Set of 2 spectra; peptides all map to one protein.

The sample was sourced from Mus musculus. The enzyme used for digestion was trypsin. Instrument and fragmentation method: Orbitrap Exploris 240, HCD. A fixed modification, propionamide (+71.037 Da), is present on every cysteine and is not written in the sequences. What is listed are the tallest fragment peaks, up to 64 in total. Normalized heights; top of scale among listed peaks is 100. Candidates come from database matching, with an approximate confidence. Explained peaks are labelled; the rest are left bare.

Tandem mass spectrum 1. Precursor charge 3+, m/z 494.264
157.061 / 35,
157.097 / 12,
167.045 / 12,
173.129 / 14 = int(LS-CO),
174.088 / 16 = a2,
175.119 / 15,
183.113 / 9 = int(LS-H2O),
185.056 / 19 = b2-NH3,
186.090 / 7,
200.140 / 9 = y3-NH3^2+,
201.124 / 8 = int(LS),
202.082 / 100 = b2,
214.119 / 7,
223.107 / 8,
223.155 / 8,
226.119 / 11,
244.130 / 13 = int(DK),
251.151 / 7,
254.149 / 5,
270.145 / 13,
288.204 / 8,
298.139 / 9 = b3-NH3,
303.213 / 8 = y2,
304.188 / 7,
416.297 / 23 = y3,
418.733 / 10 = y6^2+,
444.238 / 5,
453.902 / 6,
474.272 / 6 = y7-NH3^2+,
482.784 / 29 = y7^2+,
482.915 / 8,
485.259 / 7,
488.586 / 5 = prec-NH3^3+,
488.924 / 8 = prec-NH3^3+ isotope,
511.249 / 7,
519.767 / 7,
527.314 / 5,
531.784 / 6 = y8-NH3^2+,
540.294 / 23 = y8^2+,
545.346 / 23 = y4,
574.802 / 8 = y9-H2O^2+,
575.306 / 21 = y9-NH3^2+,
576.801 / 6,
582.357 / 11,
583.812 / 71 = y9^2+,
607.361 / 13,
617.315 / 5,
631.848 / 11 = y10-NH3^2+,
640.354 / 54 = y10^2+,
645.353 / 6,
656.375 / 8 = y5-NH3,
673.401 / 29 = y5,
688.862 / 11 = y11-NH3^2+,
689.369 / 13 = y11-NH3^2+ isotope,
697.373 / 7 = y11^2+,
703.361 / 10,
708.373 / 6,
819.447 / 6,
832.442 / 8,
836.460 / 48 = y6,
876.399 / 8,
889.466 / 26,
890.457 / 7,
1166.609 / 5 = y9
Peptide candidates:
  SNLSDKYQELRK | 0.99

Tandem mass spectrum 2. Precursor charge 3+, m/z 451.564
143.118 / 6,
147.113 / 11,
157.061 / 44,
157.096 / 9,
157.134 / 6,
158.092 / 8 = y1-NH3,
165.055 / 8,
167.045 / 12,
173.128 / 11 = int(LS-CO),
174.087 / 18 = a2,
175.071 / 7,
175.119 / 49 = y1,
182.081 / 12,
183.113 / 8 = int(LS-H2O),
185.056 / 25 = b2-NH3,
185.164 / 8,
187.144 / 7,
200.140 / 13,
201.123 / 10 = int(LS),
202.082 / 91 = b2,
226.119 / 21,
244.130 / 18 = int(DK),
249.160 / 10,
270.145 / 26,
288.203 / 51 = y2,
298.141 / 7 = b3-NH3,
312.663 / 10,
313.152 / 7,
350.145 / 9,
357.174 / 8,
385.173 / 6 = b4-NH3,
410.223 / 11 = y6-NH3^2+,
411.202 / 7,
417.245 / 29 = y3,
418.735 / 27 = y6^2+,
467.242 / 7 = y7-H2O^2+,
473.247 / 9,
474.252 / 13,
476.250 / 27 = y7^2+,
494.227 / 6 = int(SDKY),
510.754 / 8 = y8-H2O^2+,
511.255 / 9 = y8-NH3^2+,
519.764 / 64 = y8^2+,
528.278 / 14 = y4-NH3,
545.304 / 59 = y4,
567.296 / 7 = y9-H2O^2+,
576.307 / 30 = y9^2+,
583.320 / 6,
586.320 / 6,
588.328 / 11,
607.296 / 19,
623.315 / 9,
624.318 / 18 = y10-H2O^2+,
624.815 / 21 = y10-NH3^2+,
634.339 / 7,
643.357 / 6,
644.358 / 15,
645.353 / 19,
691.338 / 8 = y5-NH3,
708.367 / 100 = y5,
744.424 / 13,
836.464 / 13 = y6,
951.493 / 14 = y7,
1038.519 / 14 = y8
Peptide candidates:
  SNLSDKYQELR | 0.99

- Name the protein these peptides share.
  Vacuolar protein sorting-associated protein 37C (Vps37c, Q8R105).

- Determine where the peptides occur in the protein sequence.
  SNLSDKYQELR (65-75), SNLSDKYQELRK (65-76).

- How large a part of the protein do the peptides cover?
  The covered part amounts to 12 of 352 residues (3%).